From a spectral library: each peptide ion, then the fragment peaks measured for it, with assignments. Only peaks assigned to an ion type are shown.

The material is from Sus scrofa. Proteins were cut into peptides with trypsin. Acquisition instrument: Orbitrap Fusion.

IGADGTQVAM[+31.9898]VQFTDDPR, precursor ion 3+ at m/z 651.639
171.11 / 3 [b2],
175.12 / 4 [y1],
228.13 / 6 [int QV],
235.07 / 9 [int AM[+31.9898]],
235.11 / 4 [int M[+31.9898]V-28],
249.12 / 2 [int FT],
255.15 / 2 [y2-17],
263.11 / 2 [int M[+31.9898]V],
272.17 / 100 [y2],
332.11 / 2 [int TDD],
334.14 / 6 [int VAM[+31.9898]],
357.18 / 3 [b4],
386.20 / 2 [int GTQV],
387.20 / 3 [y3],
462.20 / 3 [int QVAM[+31.9898]],
479.18 / 3 [int FTDD],
497.24 / 3 [b6-18],
502.23 / 5 [y4],
515.25 / 2 [b6],
603.27 / 21 [y5],
625.29 / 6 [b7-18],
643.31 / 11 [b7],
724.36 / 5 [b8-18],
732.33 / 2 [y6-18],
742.37 / 12 [b8],
750.34 / 43 [y6],
795.40 / 4 [b9-18],
813.41 / 11 [b9],
860.39 / 4 [y7-18],
861.38 / 8 [y7-17],
878.40 / 18 [y7],
958.43 / 8 [b10-18],
976.44 / 23 [b10],
1057.51 / 2 [b11-18],
1075.51 / 6 [b11],
1123.47 / 2 [y9-17],
1140.50 / 6 [y9],
1203.57 / 6 [b12],
1211.54 / 5 [y10]
How sure: fairly high, 90%

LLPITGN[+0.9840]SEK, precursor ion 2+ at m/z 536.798
129.10 / 13 [y1-18],
130.09 / 10 [y1-17],
147.11 / 25 [y1],
199.18 / 43 [a2],
227.18 / 9 [b2],
363.19 / 22 [y3],
414.71 / 14 [y8-18(2+)],
423.72 / 41 [y8(2+)],
478.22 / 14 [y4],
480.26 / 15 [y9(2+)],
636.29 / 100 [y6],
749.37 / 27 [y7],
797.45 / 56 [b8],
846.43 / 45 [y8]
How sure: high, 98%

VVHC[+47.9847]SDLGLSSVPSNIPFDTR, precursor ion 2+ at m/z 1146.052
175.12 / 3 [y1],
276.17 / 24 [y2],
289.06 / 2 [int HC[+47.9847]],
336.21 / 6 [b3],
391.20 / 3 [y3],
487.20 / 4 [b4],
491.12 / 6 [int HC[+47.9847]SD],
538.27 / 2 [y4],
574.24 / 5 [b5],
617.30 / 2 [y5-18],
618.30 / 2 [y5-17],
635.32 / 56 [y5],
671.25 / 4 [b6-18],
689.26 / 26 [b6],
748.41 / 6 [y6],
774.35 / 10 [a7],
784.33 / 2 [b7-18],
802.35 / 19 [b7],
831.37 / 2 [a8],
841.36 / 3 [b8-18],
859.37 / 20 [b8],
862.45 / 3 [y7],
944.46 / 5 [a9],
949.48 / 3 [y8],
954.45 / 3 [b9-18],
972.45 / 19 [b9],
1028.53 / 3 [y9-18],
1029.51 / 3 [y9-17],
1041.48 / 11 [b10-18],
1046.54 / 100 [y9],
1059.49 / 7 [b10],
1128.52 / 3 [b11-18],
1217.60 / 2 [a12],
1227.58 / 10 [b12-18],
1232.64 / 11 [y11],
1245.59 / 4 [b12],
1301.67 / 1 [y12-18],
1319.67 / 22 [y12],
1432.75 / 5 [y13],
1489.78 / 19 [y14],
1602.86 / 4 [y15],
1717.88 / 2 [y16],
1804.92 / 1 [y17]
How sure: fairly high, 90%